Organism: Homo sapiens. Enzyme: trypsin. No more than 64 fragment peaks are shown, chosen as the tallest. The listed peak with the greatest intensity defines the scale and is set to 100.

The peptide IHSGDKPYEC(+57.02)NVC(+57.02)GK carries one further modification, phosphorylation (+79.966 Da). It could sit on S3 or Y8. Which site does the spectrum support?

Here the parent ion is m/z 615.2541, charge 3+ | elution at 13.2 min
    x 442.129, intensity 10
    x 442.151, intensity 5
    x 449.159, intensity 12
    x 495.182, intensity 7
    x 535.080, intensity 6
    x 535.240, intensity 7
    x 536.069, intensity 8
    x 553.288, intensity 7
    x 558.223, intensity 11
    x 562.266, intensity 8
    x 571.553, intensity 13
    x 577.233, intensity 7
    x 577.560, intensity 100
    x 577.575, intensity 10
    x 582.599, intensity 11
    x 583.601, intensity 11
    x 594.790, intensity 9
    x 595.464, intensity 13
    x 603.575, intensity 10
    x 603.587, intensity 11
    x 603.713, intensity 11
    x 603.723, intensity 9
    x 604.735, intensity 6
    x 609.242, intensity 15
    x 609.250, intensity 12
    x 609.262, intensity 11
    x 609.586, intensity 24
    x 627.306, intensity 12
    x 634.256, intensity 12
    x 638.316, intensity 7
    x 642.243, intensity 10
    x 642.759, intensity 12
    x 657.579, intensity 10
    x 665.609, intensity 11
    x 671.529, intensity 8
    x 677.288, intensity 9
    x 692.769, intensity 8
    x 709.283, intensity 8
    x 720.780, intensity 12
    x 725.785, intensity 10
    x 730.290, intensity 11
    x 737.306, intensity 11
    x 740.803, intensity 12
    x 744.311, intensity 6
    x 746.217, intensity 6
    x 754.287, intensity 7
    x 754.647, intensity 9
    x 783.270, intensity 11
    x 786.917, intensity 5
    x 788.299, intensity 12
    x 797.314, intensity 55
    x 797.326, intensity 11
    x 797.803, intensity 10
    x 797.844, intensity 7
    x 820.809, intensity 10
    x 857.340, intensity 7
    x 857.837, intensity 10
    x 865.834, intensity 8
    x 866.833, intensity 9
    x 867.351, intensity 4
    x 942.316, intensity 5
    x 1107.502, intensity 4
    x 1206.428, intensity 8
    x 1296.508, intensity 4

The modification lies on Y8, hence IHSGDKPY(+79.97)EC(+57.02)NVC(+57.02)GK. y9(2+) at 603.723, b6 at 638.316 and y9 at 1206.428 will fit Y8 but will not fit S3.

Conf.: 99%
Marked peaks: {"y6": 737.306, "y9": 1206.428, "y9(2+)": 603.723, "y13(2+)": 797.314, "y14(2+)": 865.834, "y14(3+)": 577.560, "b6": 638.316, "b10(2+)": 634.256, "b12(2+)": 740.803, "b13(2+)": 820.809, "y13-18(2+)": 788.299, "y14-17(2+)": 857.340, "p-98(3+)": 582.599, "p-18(3+)": 609.250, "p-17(3+)": 609.586, "y14-17(2+) iso1": 857.837}